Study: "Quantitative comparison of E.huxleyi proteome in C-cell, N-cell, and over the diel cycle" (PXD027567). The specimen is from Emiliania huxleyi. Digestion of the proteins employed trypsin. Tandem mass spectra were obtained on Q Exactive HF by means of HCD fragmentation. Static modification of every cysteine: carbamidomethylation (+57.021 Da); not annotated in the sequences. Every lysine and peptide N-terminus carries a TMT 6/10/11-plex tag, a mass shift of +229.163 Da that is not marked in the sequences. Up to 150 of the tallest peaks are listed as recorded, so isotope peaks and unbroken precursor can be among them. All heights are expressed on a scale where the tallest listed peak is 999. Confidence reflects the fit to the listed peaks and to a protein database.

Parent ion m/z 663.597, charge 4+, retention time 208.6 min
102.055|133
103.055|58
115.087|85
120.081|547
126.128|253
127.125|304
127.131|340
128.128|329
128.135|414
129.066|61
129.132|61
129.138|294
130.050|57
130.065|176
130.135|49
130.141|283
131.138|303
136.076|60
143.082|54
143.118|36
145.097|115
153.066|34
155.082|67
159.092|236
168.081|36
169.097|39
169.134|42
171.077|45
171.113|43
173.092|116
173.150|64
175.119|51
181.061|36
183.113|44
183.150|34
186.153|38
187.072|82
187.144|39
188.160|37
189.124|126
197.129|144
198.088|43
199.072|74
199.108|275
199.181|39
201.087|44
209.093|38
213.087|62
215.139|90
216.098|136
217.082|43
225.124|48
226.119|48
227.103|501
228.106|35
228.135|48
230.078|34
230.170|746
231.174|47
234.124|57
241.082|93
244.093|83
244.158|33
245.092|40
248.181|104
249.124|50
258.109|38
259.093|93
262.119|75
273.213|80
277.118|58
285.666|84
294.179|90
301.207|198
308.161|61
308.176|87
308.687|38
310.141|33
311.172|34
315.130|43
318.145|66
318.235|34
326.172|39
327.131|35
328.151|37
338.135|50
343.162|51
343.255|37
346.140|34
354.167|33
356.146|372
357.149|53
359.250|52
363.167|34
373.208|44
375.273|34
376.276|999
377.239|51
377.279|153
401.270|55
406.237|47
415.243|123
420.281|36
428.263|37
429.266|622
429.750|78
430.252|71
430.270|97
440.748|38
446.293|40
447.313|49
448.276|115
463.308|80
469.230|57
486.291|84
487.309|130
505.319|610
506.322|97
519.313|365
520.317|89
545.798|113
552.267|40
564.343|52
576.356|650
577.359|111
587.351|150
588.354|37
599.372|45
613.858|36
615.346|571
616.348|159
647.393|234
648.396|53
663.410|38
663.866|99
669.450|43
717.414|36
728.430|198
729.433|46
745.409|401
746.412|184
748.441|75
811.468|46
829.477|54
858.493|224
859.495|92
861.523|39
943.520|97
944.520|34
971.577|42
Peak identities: y1 (376.276); intact tag (230.170); y3 (576.356); b2 (429.266); y2 (505.319); b3 (615.346); imm(F) (120.081); int EP (227.103); tag reporter (128.135); int EPE (356.146); tag reporter (127.131); tag reporter (128.128); tag reporter (127.125); tag reporter (131.138); tag reporter (129.138); tag reporter (130.141); int EP-CO (199.108); tag reporter (126.128); imm(W) (159.092); y4 (647.393); b1 (301.207); b4 (728.430); b3 M+1 (616.348); y1 M+1 (377.279); a3 (587.351); int LT-H2O (197.129); int TN (216.098); imm(E) (102.055); y2-H2O (487.309); int TA (173.092); int TA-CO (145.097); y3 M+1 (577.359); y2 M+1 (506.322); b2 M+1 (430.270); b6 (943.520); int EE (259.093); int EE-H2O (241.082); int LT (215.139); int AA-CO (115.087); a1 (273.213); int NF (262.119); y5 (748.441); int ES-H2O (199.072); int TA-H2O (155.082); tag reporter (129.132); int FE (277.118); int NF-CO (234.124); int PEEL (469.230); a2 (401.270); int AA (143.082); b5 (829.477); int EPE M+1 (357.149); y4 M+1 (648.396); y1-NH3 (359.250); int FE-CO (249.124); int EPE-H2O (338.135); tag reporter (130.135); intact tag M+1 (231.174); b5-H2O (811.468); b4 M+1 (729.433); int AE (201.087); int TN-H2O (198.088); int ES (217.082); int LT-CO (187.144); y6 (861.523); int EP-H2O (209.093); a3 M+1 (588.354); int EP M+1 (228.106); b6 M+1 (944.520); int TNF (363.167); y2-H2O++ (244.158)
Ranking:
  AQWLTNFESEPEELTAAEK, firm, 99%
Chemical formula: C113[13C]8H185N25[15N]2O39
Monoisotopic mass: 2650.3532 Da
Explained intensity: 70%
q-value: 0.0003
Source protein: Bifunctional phosphoribosylaminoimidazolecarboxamide formyltransferase (EMIHUDRAFT_424199, R1ELN4)
Position in protein: 495-513
Taxon: Emiliania huxleyi
Neutral mass: 2650.359 Da